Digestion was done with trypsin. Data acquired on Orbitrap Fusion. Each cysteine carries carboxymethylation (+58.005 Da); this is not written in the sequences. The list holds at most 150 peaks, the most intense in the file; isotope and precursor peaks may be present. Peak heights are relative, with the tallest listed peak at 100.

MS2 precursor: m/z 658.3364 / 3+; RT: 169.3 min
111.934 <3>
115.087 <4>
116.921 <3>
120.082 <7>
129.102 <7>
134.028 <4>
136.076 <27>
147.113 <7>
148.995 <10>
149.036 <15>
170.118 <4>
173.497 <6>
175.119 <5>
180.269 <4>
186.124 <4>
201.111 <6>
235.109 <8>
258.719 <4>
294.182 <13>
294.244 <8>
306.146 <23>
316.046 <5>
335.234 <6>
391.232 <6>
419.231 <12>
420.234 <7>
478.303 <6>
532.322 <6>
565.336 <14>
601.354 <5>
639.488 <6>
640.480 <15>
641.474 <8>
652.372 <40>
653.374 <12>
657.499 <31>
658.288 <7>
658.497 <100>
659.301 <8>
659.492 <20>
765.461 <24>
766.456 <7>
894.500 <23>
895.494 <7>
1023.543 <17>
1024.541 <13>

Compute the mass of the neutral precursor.
By the relation M = (m/z − 1.00728) × 3, M is 1971.987 Da.

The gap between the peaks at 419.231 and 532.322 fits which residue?
With a residue mass of 113.084, leucine or isoleucine (L/I) matches the gap of 113.091.

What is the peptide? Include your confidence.
  AAYLLGCSLEELSSAIFK (0.99)

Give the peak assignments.
115.087 (a2); 120.082 (imm. F); 129.102 (y1-H2O); 136.076 (imm. Y); 147.113 (y1); 235.109 (internal AY); 294.182 (y2); 306.146 (b3); 419.231 (b4); 420.234 (b4 iso1); 478.303 (y4); 532.322 (b5); 565.336 (y5); 652.372 (y6); 653.374 (y6 iso1); 765.461 (y7); 894.500 (y8); 1023.543 (y9); 1024.541 (y9 iso1)